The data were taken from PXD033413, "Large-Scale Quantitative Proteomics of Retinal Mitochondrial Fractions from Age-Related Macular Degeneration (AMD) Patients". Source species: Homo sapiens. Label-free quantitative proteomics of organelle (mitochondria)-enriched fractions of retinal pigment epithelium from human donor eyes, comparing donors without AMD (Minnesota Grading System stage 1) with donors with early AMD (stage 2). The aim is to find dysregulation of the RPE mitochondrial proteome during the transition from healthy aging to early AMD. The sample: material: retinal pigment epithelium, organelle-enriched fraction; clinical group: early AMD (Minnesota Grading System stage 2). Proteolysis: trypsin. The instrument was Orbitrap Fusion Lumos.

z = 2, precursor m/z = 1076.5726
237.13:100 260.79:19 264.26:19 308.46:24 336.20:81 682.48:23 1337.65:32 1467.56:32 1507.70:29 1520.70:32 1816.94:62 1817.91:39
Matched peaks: 1337.65 -> y11 | 1816.94 -> y16 | 237.13 -> b2 | 336.20 -> b3
Rank 1: VHVPVLGLVQNMSVFQC(cam)PK [0.60]; none of these [0.40]